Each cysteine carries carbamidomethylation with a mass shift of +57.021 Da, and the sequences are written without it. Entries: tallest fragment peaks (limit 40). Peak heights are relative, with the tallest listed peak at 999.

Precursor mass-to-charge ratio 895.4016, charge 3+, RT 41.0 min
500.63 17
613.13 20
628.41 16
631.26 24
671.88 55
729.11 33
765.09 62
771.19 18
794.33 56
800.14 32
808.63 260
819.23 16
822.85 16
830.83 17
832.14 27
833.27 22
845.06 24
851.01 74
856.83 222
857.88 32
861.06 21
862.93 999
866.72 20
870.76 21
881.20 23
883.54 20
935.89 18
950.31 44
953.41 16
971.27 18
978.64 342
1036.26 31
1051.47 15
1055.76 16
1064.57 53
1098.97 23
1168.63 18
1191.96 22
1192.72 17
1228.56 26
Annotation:
765.09,y14++
808.63,y15++ +S
950.31,y18++ +PSV
978.64,y19++ +G
1036.26,y20++ +D
1064.57,y21++ +G
729.11,b8
1098.97,y22-H3PO4++
631.26,b8-H3PO4
794.33,b17-H3PO4++
845.06,b18-H3PO4++
862.93,p-H3PO4+++
Sequences that fit:
  MGSGGS[Phospho]GDGPSVSWSQQTRPAAAVTGR, 65%
  MGS[Phospho]GGSGDGPSVSWSQQTRPAAAVTGR, 30%
Same sequence; the site is what is uncertain.
Organism: Mus musculus
Precursor neutral mass: 2683.183 Da

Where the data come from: Sample organism: Mus musculus. Conditions of this sample: run type: fraction series; material: testis; extract: phosphopeptides, SCX-IMAC enrichment; fraction: 7. The peptides come from proteins digested with trypsin. Spectra were acquired by CID fragmentation; the instrument was LTQ Orbitrap. Fragments were measured at unit resolution, so match them within 0.5 m/z.